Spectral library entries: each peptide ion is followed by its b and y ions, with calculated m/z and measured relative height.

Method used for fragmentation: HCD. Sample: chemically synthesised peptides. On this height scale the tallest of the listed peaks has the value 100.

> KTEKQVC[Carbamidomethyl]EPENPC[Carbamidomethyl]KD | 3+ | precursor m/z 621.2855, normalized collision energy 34
134.04,"3" [y1];230.15,"5" [b2]
262.14,"50" [y2];308.18,"2" [b5 2+]
357.71,"10" [b6 2+];359.19,"15" [b3]
422.17,"17" [y3];430.18,"77" [y7 2+]
437.73,"12" [b7 2+];487.29,"8" [b4]
502.25,"27" [b8 2+];519.22,"97" [y4]
550.77,"12" [b9 2+];574.72,"3" [y9 2+]
633.27,"37" [y5];672.32,"42" [b11 2+]
714.41,"13" [b6];720.84,"7" [b12 2+]
752.33,"7" [y12 2+];762.31,"13" [y6]
800.86,"8" [b13 2+];816.85,"7" [y13 2+]
859.36,"100" [y7];867.38,"22" [y14 2+]
874.45,"7" [b7];988.40,"12" [y8]
1003.49,"23" [b8];1148.43,"10" [y9]
1229.58,"3" [b10];1247.50,"3" [y10]
1343.63,"2" [b11]

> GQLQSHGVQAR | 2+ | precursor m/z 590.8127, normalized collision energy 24
175.12,"14" [y1];186.09,"69" [b2]
246.16,"13" [y2];299.17,"34" [b3]
374.21,"25" [y3];427.23,"9" [b4]
441.73,"35" [y8 2+];498.27,"100" [y9 2+]
530.30,"53" [y5];651.32,"17" [b6]
667.36,"47" [y6];754.40,"87" [y7]
807.41,"16" [b8];882.45,"44" [y8]
995.54,"27" [y9];1006.51,"9" [b10]

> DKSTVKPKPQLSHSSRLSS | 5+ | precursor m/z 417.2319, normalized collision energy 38
106.05,"22" [y1];193.08,"8" [y2]
244.13,"24" [b2];331.16,"20" [b3]
387.20,"18" [y7 2+];400.21,"3" [y11 3+]
430.71,"10" [y8 2+];432.21,"18" [b4]
462.27,"18" [y4];475.26,"4" [y13 3+]
487.26,"9" [y9 2+];511.95,"4" [b14 3+]
517.96,"3" [y14 3+];531.28,"18" [b5]
549.30,"57" [y5];551.29,"8" [y10 2+]
599.81,"74" [y11 2+];636.33,"100" [y6]
663.86,"11" [y12 2+];712.39,"7" [y13 2+]
773.39,"36" [y7];776.43,"4" [y14 2+]
860.42,"43" [y8];973.51,"30" [y9]
1101.56,"8" [y10];1198.62,"10" [y11]

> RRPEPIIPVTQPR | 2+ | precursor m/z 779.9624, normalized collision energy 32
175.12,"9" [y1];272.17,"8" [y2]
313.21,"15" [b2];400.23,"2" [y3]
410.26,"2" [b3];480.29,"1" [b8 2+]
501.28,"1" [y4];539.30,"17" [b4]
623.86,"1" [y11 2+];644.38,"6" [b11 2+]
692.91,"4" [b12 2+];697.40,"6" [y6]
701.91,"100" [y12 2+];749.44,"8" [b6]
810.48,"2" [y7];862.53,"2" [b7]
1020.62,"33" [y9];1149.66,"2" [y10]
1159.69,"1" [b10];1246.72,"39" [y11]
1287.75,"2" [b11];1402.82,"3" [y12]